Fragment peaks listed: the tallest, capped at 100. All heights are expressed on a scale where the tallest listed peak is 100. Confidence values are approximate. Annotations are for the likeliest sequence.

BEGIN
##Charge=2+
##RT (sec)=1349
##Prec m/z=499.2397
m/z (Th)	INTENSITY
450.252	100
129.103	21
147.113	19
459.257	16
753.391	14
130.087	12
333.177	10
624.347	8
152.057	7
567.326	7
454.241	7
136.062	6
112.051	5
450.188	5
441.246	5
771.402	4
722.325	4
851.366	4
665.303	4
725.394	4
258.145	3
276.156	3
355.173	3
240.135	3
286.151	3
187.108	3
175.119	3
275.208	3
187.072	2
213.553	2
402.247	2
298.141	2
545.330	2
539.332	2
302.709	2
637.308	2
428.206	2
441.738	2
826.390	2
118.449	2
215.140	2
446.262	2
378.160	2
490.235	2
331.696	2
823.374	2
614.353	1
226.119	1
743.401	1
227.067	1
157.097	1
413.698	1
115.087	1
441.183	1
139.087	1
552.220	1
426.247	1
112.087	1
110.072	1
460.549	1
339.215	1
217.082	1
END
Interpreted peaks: y1 = 147.113; y2 = 276.156; y3 = 333.177; y4 = 446.262; y5 = 545.330; b2 = 286.151; b4 = 552.220; b5 = 665.303; b6 = 722.325; b7 = 851.366; y1-H2O = 129.103; y1-NH3 = 130.087; y2-H2O = 258.145; y6-H3PO4 = 614.353; y7-H3PO4 = 743.401; b3-H3PO4 = 355.173; b4-H3PO4 = 454.241; b5-H3PO4 = 567.326; b6-H3PO4 = 624.347; b7-H3PO4 = 753.391; a5 = 637.308; a7 = 823.374; p-H3PO4^2 = 450.252; p-H2O^2 = 490.235; int(GE) = 187.072; imm(R-NH3) = 112.087
Match: RES(+79.97)VLGEK - 99%
Mods: phosphorylation on S3; Elemental formula: C38H69N12O17P; Precursor mass error: +0.7 ppm; Matched intensity: 71%; Backbone bonds with an ion: 6 of 7; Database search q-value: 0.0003; Species: Homo sapiens; Order taken from the database: R1-E2

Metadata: Taxon: Homo sapiens. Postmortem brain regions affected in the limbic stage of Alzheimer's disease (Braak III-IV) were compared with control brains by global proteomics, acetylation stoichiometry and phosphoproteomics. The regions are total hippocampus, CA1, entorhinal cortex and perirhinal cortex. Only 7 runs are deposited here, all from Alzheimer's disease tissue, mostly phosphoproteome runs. Recorded for this sample: material: brain tissue, hippocampal formation; clinical group: Alzheimer's disease (Braak stage III-IV); extract: Fe(III)-IMAC phosphopeptide enrichment. Proteins were proteolysed with trypsin. For these measurements the instrument was Q Exactive HF and fragmentation was done by HCD.